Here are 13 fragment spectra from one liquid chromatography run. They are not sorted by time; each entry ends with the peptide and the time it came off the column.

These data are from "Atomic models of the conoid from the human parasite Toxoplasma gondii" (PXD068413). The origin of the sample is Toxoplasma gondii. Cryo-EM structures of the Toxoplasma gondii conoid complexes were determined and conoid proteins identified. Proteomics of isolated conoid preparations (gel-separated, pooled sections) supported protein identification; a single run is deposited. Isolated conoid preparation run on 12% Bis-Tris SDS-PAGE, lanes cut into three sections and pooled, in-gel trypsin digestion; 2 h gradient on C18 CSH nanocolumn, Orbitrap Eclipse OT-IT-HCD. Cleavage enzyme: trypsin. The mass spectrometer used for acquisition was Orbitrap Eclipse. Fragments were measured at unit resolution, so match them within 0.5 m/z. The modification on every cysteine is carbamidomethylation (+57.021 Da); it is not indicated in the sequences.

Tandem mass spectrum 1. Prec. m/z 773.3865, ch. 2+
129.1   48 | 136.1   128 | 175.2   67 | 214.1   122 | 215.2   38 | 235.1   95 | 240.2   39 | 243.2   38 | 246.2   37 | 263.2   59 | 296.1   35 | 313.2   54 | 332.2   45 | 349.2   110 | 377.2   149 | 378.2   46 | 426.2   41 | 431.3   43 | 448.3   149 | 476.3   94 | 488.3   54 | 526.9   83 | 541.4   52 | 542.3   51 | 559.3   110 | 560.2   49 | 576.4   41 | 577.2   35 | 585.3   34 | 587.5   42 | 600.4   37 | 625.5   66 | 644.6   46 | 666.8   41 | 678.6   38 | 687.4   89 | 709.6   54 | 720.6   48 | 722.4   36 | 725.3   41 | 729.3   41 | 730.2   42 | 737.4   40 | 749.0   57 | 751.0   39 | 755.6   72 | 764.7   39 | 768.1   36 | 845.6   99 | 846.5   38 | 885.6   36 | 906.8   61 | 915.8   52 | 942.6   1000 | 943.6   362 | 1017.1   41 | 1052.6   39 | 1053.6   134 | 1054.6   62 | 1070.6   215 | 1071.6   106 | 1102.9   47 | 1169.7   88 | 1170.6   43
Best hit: GGVYVQPSAGAPSEAR
Confidence: secure
Interpreted peaks: 136.1 imm. Y; 175.2 y1; 214.1 b3; 246.2 y2; 349.2 a4; 377.2 b4; 378.2 b4 13C; 448.3 a5; 476.3 b5; 526.9 y11-H2O²⁺; 541.4 y5-H2O; 559.3 y5; 560.2 y5 13C; 576.4 a6; 585.3 y12²⁺; 587.5 b6-NH3; 687.4 y7; 845.6 y9; 846.5 y9 13C; 942.6 y10; 943.6 y10 13C; 1052.6 y11-H2O; 1053.6 y11-NH3; 1054.6 y11-NH3 13C; 1070.6 y11; 1071.6 y11 13C; 1169.7 y12; 1170.6 y12 13C
Eluted at 30.5 min

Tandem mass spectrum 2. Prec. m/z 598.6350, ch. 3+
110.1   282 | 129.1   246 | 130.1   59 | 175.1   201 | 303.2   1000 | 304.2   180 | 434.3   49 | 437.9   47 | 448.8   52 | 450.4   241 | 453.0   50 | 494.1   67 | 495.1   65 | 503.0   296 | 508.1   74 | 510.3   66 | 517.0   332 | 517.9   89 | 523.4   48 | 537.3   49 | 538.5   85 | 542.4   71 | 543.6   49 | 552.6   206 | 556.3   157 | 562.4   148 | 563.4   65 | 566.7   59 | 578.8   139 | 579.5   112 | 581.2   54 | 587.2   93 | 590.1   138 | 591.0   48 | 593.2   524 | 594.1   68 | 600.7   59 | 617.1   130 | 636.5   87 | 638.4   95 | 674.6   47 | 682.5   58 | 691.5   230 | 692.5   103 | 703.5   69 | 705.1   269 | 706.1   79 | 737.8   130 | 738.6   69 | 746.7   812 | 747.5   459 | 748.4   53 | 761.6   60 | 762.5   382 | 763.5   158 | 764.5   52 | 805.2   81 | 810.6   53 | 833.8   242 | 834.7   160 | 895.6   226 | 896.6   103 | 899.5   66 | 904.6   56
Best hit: KGSLHDSGLHAEGSDKR
Confidence: secure
Interpreted peaks: 110.1 imm. H; 175.1 y1; 303.2 y2; 450.4 y8²⁺; 517.0 b10²⁺; 523.4 b5; 552.6 b11²⁺; 556.3 y16³⁺; 562.4 y5; 563.4 y5 13C; 578.8 y11²⁺; 617.1 b12²⁺; 636.5 y12²⁺ or b13-H2O²⁺; 638.4 b6; 691.5 y6; 692.5 y6 13C; 705.1 y13²⁺; 746.7 b15²⁺; 761.6 y14²⁺; 762.5 y7; 763.5 y7 13C; 805.2 y15²⁺; 810.6 b16²⁺; 833.8 y16²⁺; 895.6 b9; 896.6 b9 13C; 899.5 y8
Eluted at 12.0 min

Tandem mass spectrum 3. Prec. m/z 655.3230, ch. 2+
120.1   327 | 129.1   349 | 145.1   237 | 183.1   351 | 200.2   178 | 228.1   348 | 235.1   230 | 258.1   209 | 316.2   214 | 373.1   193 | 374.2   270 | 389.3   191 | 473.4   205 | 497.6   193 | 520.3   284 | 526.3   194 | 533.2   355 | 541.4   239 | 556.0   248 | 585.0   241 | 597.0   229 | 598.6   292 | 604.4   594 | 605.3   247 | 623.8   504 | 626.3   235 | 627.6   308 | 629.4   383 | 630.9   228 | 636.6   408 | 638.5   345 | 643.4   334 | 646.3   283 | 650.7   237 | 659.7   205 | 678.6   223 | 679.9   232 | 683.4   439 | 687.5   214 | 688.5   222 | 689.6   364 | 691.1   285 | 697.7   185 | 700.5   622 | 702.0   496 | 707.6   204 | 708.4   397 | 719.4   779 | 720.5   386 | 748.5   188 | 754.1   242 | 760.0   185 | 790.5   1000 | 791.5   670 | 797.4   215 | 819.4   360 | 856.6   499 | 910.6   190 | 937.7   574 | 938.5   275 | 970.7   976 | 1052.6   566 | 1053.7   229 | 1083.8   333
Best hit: GSLDFADASATVR
Confidence: secure
Interpreted peaks: 120.1 imm. F; 145.1 b2; 258.1 b3; 373.1 b4; 520.3 b5; 604.4 y6; 605.3 y6 13C; 646.3 parent-H2O²⁺; 719.4 y7; 720.5 y7 13C; 790.5 y8; 937.7 y9; 938.5 y9 13C; 1052.6 y10; 1053.7 y10 13C
Eluted at 54.2 min

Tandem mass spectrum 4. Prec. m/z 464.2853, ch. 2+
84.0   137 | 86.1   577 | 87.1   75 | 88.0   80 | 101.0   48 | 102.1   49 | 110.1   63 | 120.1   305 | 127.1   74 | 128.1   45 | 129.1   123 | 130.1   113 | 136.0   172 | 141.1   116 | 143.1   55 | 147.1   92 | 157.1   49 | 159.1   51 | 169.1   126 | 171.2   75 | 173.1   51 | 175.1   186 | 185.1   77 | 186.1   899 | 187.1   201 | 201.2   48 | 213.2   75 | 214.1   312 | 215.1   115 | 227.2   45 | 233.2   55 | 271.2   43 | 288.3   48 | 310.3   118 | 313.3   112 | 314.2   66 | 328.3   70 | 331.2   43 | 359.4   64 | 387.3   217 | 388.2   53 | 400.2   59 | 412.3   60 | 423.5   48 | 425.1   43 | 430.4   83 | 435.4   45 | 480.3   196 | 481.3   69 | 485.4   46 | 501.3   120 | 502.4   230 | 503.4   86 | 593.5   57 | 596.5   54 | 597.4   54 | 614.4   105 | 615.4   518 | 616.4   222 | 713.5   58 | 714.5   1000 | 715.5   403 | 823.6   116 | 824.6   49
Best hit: NVVLDVLR
Confidence: secure
Interpreted peaks: 86.1 imm. L/I; 157.1 y1-H2O; 175.1 y1; 186.1 a2; 214.1 b2; 271.2 y2-NH3; 288.3 y2; 313.3 b3; 387.3 y3; 388.2 y3 13C; 485.4 y4-NH3; 502.4 y4; 503.4 y4 13C; 597.4 y5-H2O; 615.4 y5; 616.4 y5 13C; 714.5 y6; 715.5 y6 13C
Eluted at 62.5 min

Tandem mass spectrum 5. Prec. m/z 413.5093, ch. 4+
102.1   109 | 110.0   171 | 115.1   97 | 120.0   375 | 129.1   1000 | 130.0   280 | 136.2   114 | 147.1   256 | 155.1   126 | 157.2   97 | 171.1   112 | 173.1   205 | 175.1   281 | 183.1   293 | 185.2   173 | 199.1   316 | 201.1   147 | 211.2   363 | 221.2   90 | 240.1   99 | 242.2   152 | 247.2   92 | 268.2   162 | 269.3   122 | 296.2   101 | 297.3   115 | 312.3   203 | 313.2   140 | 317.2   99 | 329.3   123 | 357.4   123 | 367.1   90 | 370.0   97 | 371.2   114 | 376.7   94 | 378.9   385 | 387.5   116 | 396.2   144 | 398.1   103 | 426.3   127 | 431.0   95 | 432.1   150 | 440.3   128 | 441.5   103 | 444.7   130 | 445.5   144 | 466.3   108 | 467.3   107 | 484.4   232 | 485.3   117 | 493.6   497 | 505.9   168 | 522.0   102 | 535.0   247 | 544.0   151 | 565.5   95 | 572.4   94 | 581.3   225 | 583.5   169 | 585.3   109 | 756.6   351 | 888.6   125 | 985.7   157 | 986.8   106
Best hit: LLKPLTPSQLKDVAK
Confidence: secure
Interpreted peaks: 129.1 y1-H2O; 147.1 y1; 199.1 a2; 201.1 y2-NH3; 317.2 y3; 432.1 y4; 444.7 y8²⁺; 493.6 y9²⁺; 544.0 y10²⁺; 565.5 b5; 888.6 y8; 985.7 y9; 986.8 y9 13C
Eluted at 45.8 min

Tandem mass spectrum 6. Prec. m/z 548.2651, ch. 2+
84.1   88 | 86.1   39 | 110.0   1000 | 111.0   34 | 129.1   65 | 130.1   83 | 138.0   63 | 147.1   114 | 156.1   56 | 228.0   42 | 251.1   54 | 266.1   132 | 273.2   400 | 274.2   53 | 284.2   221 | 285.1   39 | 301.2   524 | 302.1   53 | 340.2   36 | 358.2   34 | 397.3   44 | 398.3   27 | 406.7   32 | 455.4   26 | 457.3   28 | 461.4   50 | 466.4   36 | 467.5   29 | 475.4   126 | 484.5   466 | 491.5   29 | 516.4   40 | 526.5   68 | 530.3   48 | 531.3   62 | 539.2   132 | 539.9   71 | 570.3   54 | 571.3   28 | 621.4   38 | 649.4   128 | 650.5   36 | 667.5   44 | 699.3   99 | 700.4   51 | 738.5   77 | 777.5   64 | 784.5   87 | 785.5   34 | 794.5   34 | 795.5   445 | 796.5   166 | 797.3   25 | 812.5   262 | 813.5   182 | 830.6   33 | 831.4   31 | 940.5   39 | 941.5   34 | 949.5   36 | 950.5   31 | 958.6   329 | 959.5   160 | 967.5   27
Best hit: HYGPDELHK
Confidence: secure
Interpreted peaks: 86.1 imm. L/I; 129.1 y1-H2O; 130.1 y1-NH3; 147.1 y1; 266.1 y2-H2O; 273.2 a2; 284.2 y2; 301.2 b2; 340.2 b3-H2O; 358.2 b3; 397.3 y3; 455.4 b4; 475.4 b8²⁺; 526.5 y4; 539.2 parent-H2O²⁺; 570.3 b5; 699.3 b6; 700.4 b6 13C; 738.5 y6; 777.5 y7-H2O; 784.5 a7; 794.5 b7-H2O; 795.5 y7; 796.5 y7 13C; 812.5 b7; 940.5 y8-H2O; 949.5 b8; 958.6 y8; 959.5 y8 13C
Eluted at 14.0 min

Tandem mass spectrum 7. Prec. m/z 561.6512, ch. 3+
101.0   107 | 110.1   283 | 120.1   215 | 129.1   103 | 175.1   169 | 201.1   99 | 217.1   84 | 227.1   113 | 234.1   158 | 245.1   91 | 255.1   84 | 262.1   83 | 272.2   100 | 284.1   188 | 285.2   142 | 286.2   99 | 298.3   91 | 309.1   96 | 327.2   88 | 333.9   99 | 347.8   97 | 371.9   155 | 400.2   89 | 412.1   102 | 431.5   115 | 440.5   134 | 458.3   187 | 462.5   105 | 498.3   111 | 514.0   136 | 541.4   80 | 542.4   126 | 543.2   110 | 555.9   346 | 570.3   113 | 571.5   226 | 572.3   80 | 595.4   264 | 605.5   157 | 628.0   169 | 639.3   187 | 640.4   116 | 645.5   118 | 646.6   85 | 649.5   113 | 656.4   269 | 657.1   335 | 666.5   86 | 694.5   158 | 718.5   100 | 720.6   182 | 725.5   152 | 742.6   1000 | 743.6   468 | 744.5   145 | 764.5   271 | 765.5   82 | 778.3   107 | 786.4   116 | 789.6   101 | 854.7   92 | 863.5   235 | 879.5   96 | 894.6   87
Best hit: GVRPGQVAEALM(+15.99)GLLR
Confidence: secure
Interpreted peaks: 129.1 a2; 175.1 y1; 298.3 b6²⁺; 347.8 b7²⁺; 458.3 y4; 555.9 parent-H2O³⁺; 595.4 b6; 605.5 y5; 666.5 a7; 694.5 b7; 718.5 y6; 789.6 y7; 894.6 b9
Eluted at 81.0 min

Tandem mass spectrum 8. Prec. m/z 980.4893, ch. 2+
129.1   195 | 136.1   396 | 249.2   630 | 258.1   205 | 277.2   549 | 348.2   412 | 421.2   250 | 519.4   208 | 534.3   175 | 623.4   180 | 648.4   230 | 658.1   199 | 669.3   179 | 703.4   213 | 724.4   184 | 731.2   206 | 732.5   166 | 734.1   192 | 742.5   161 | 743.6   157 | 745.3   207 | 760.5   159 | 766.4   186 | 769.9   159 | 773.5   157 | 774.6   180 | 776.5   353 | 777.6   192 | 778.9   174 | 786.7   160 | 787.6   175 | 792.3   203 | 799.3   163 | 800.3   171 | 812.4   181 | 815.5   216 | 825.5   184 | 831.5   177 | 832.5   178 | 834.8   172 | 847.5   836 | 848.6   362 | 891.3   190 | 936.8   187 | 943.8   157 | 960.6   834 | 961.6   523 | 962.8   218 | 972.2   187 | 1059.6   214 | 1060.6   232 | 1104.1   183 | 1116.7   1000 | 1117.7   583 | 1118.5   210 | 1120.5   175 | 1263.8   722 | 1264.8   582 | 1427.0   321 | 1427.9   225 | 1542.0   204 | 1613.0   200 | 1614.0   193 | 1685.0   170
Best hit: IYAADYFGVLAQESGVEK
Confidence: secure
Interpreted peaks: 129.1 y1-H2O; 136.1 imm. Y; 249.2 a2; 277.2 b2; 348.2 b3; 519.4 y5; 534.3 b5; 623.4 y12-H2O²⁺; 648.4 y6; 669.3 a6; 776.5 y7; 777.6 y7 13C; 847.5 y8; 848.6 y8 13C; 960.6 y9; 961.6 y9 13C; 1059.6 y10; 1116.7 y11; 1117.7 y11 13C; 1263.8 y12; 1264.8 y12 13C; 1427.0 y13; 1427.9 y13 13C; 1613.0 y15; 1614.0 y15 13C; 1685.0 b16
Eluted at 88.5 min

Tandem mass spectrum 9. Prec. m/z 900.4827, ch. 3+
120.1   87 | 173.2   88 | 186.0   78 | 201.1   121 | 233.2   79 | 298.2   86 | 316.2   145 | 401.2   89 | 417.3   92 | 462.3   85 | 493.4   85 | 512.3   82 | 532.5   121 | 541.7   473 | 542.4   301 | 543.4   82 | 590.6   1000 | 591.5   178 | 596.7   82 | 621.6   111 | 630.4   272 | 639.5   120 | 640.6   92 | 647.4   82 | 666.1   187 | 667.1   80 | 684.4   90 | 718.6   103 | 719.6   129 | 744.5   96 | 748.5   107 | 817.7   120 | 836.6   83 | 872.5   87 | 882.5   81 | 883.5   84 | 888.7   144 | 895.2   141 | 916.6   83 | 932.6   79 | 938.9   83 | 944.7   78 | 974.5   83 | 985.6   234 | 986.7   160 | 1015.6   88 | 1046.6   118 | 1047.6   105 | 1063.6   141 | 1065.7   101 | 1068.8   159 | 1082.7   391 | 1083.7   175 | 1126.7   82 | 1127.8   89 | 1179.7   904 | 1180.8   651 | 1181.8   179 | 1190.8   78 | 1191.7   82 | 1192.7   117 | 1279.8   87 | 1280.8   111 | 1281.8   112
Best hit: LSDLTGNTNFLTAATPPPAVATLSAQK
Confidence: secure
Interpreted peaks: 120.1 imm. F; 173.2 a2; 201.1 b2; 298.2 b3-H2O; 316.2 b3; 493.4 y10²⁺; 512.3 b5-H2O; 541.7 y11²⁺; 590.6 y12²⁺; 630.4 y6-NH3; 647.4 y6; 666.1 b13-H2O²⁺; 718.6 y7; 888.7 y9; 916.6 b9; 985.6 y10; 986.7 y10 13C; 1063.6 b10; 1068.8 b22-H2O²⁺; 1082.7 y11; 1083.7 y11 13C; 1179.7 y12; 1180.8 y12 13C; 1192.7 y24²⁺; 1280.8 y13; 1281.8 y13 13C
Eluted at 88.0 min

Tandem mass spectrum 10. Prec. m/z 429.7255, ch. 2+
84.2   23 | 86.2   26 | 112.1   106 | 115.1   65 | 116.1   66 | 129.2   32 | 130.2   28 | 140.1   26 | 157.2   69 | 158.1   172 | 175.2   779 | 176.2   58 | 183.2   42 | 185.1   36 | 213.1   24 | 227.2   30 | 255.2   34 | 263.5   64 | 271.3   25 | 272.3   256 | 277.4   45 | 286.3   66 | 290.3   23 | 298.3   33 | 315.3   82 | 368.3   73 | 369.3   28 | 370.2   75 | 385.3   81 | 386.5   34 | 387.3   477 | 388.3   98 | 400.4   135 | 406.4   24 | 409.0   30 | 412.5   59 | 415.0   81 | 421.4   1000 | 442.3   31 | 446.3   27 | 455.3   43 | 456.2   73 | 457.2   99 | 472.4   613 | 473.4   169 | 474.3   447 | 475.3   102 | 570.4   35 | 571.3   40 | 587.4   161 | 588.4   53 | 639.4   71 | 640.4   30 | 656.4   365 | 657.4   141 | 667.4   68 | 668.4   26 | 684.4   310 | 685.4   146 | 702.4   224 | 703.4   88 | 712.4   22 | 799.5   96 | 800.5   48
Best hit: RDDSPLR
Confidence: secure
Interpreted peaks: 86.2 imm. L/I; 129.2 a1; 157.2 y1-H2O; 158.1 y1-NH3; 175.2 y1; 255.2 b2-NH3; 271.3 y2-NH3; 272.3 b2; 368.3 y3-NH3; 370.2 b3-NH3; 385.3 y3; 387.3 b3; 388.3 b3 13C; 446.3 a4; 455.3 y4-NH3; 456.2 b4-H2O; 457.2 b4-NH3; 472.4 y4; 473.4 y4 13C; 474.3 b4; 475.3 b4 13C; 570.4 y5-NH3; 571.3 b5; 587.4 y5; 588.4 y5 13C; 667.4 b6-NH3; 668.4 b6-NH3 13C; 684.4 b6; 702.4 y6; 703.4 y6 13C
Eluted at 12.3 min

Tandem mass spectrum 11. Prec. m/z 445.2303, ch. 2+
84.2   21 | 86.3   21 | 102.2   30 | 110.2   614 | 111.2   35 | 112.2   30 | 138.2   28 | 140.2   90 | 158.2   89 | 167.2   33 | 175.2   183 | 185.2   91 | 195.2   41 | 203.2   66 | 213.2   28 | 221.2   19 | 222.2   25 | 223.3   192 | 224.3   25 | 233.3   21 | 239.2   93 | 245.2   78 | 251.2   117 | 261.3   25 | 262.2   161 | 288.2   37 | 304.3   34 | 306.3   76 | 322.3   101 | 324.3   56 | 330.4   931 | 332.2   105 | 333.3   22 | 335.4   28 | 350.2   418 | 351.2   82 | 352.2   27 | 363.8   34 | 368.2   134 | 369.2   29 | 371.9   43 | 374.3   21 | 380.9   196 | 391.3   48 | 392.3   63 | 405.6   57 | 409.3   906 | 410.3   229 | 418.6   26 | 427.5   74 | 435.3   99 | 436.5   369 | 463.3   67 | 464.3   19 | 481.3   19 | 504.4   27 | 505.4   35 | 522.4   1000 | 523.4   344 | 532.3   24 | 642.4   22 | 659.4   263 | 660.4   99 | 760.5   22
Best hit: ETHIFSR
Confidence: secure
Interpreted peaks: 86.3 imm. L/I; 102.2 a1; 110.2 imm. H; 158.2 y1-NH3; 175.2 y1; 203.2 a2; 213.2 b2-H2O; 245.2 y2-NH3; 262.2 y2; 330.4 y5²⁺; 350.2 b3-H2O; 351.2 b3-H2O 13C; 368.2 b3; 369.2 b3 13C; 380.9 y6²⁺; 391.3 y3-H2O; 392.3 y3-NH3; 409.3 y3; 410.3 y3 13C; 436.5 parent-H2O²⁺; 463.3 b4-H2O; 481.3 b4; 504.4 y4-H2O; 505.4 y4-NH3; 522.4 y4; 523.4 y4 13C; 642.4 y5-NH3; 659.4 y5; 660.4 y5 13C; 760.5 y6
Eluted at 15.3 min

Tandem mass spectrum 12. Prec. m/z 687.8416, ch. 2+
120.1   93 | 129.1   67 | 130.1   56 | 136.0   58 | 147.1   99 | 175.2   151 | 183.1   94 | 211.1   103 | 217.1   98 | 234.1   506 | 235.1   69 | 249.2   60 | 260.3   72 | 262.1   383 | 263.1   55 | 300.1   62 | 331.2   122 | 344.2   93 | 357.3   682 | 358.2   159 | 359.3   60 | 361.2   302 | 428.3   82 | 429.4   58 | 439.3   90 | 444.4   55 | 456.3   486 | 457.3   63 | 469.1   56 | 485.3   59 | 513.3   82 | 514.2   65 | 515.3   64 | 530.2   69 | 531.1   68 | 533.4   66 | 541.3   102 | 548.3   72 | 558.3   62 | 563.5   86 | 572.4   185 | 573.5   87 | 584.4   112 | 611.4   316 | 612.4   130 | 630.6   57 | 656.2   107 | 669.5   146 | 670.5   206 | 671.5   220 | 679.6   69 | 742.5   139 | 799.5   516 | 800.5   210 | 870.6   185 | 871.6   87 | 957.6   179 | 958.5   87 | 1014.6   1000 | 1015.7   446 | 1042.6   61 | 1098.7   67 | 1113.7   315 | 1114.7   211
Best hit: NFVGSAGASQPPSR
Confidence: secure
Interpreted peaks: 120.1 imm. F; 175.2 y1; 234.1 a2; 262.1 y2 or b2; 344.2 b3-NH3; 359.3 y3; 361.2 b3; 439.3 y4-NH3; 456.3 y4; 457.3 y4 13C; 558.3 b6-H2O; 584.4 y5; 671.5 y6; 742.5 y7; 799.5 y8; 800.5 y8 13C; 870.6 y9; 871.6 y9 13C; 957.6 y10; 958.5 y10 13C; 1014.6 y11; 1015.7 y11 13C; 1113.7 y12; 1114.7 y12 13C
Eluted at 23.4 min

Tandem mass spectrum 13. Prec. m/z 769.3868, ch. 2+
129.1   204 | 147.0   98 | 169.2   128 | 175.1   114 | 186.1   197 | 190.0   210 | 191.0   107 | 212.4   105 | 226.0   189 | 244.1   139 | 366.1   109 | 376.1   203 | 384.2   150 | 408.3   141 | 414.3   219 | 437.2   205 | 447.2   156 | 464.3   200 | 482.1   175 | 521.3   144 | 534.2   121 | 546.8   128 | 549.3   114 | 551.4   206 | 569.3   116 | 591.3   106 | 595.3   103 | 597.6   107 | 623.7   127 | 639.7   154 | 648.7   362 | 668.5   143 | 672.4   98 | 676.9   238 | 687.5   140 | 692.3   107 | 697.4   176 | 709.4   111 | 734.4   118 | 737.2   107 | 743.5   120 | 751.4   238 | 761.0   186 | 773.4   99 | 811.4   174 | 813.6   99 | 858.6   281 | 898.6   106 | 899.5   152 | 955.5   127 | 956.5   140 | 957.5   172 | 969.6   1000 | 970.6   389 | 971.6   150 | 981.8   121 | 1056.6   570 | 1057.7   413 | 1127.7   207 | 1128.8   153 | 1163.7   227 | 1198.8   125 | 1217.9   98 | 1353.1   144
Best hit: GQGPAASPYSASFGIK
Confidence: secure
Interpreted peaks: 129.1 y1-H2O; 147.0 y1; 169.2 b2-NH3; 186.1 b2; 226.0 b3-NH3; 447.2 y4-NH3; 464.3 y4 or b6-H2O; 482.1 b6; 551.4 y5; 569.3 b7; 648.7 y13²⁺; 676.9 y14²⁺; 709.4 y7; 811.4 b9-H2O; 898.6 b10-H2O; 899.5 b10-NH3; 969.6 y9; 970.6 y9 13C; 1056.6 y10; 1057.7 y10 13C; 1127.7 y11; 1128.8 y11 13C; 1198.8 y12
Eluted at 54.1 min